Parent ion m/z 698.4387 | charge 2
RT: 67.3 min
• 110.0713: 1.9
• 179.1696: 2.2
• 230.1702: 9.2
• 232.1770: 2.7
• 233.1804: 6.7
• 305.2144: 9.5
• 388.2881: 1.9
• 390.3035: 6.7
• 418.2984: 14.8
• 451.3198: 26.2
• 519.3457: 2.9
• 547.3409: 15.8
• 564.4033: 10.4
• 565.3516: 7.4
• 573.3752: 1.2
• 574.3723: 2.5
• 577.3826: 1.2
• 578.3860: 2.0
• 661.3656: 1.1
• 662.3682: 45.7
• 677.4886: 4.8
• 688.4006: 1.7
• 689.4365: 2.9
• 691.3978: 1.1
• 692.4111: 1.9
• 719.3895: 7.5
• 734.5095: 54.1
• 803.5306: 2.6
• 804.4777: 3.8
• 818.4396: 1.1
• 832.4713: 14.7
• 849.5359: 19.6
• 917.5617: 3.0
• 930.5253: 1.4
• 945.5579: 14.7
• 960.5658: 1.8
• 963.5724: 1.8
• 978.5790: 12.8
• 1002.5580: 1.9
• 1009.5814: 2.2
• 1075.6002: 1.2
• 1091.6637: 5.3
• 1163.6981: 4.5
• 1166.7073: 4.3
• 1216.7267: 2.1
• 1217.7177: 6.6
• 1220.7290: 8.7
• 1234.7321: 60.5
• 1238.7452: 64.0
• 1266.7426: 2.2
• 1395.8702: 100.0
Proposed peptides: {"(tmtpro)-LEDLGLK(tmtpro)": 0.60, "(tmtpro)-LEDGLLK(tmtpro)": 0.35}
These differ by one swap of neighbours.
Neutral mass: 1394.863 Da
Annotated peaks for the leading candidate:
305.2144 intact tag
390.3035 a(1)
418.2984 b(1)
451.3198 y(1)
519.3457 a(2)
547.3409 b(2)
564.4033 y(2)
662.3682 b(3)
689.4365 p-H2O^2+
734.5095 y(4)
804.4777 a(5)
832.4713 b(5)
849.5359 y(5)
917.5617 a(6)
945.5579 b(6)
960.5658 y(6)-H2O
978.5790 y(6)
1395.8702 p

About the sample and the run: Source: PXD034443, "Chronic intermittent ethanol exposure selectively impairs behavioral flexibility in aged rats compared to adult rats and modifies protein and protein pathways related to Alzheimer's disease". Source species: Rattus norvegicus. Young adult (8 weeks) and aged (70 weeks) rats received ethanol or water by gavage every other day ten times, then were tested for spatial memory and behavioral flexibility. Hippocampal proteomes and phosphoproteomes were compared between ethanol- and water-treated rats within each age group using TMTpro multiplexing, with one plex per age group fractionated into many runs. The sample: material: hippocampus; time: aged (70 weeks old at start); tmt mix: ethanol gavage and water gavage rats; fraction: 3. The protease used was trypsin. Instrument used: Q Exactive HF.